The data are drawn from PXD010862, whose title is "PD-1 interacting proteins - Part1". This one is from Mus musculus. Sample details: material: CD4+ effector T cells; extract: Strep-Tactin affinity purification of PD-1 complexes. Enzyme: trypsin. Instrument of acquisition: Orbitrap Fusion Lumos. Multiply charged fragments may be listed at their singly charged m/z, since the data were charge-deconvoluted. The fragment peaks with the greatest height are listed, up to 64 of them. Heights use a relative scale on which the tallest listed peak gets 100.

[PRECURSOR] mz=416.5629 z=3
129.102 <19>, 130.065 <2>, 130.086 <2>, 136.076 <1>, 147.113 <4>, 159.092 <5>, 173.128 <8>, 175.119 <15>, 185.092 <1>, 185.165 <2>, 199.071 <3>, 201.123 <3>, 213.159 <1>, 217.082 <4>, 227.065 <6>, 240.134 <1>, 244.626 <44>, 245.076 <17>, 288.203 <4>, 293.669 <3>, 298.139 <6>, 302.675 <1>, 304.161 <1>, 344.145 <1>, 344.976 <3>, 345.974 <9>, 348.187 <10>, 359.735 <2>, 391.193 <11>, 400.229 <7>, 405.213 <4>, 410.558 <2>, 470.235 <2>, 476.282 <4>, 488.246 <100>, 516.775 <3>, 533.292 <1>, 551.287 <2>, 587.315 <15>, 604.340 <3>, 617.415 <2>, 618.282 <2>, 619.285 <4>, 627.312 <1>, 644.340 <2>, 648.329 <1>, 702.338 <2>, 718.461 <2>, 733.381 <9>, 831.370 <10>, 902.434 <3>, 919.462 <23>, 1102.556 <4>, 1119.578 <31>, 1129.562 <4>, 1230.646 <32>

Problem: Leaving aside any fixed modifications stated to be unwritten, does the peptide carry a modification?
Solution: Modifications to report: none.

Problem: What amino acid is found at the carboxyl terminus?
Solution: Lysine, K.

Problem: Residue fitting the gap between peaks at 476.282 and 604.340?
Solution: The distance between the peaks is 128.058, which fits the residue mass of glutamine (Q), 128.059.

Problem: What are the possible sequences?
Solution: KSLWEQKGGSK
Posterior probability: 99%

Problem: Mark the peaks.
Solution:
1119.578 y10
919.462 y8
129.102 y1-H2O
587.315 y6-NH3
348.187 y4
733.381 y7
159.092 W immonium
147.113 y1
1102.556 y10-NH3
476.282 y5
902.434 y8-NH3
293.669 y6-H2O^2
516.775 y9^2
604.340 y6
410.558 precursor-H2O^3
130.086 y1-NH3
551.287 b10^2
644.340 b5
627.312 b5-NH3
302.675 y6^2

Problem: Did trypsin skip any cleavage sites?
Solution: Yes, 2: after K1 and K7.

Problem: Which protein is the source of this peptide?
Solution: Lymphocyte-specific protein 1 (Lsp1, P19973), residues 285 to 295.

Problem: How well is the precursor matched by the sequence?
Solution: The error is -0.1 ppm, given a calculated m/z of 416.5629.

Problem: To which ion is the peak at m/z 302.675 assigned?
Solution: It is y6^2 at m/z 302.675: the last 6 residues (QKGGSK), charge 2+.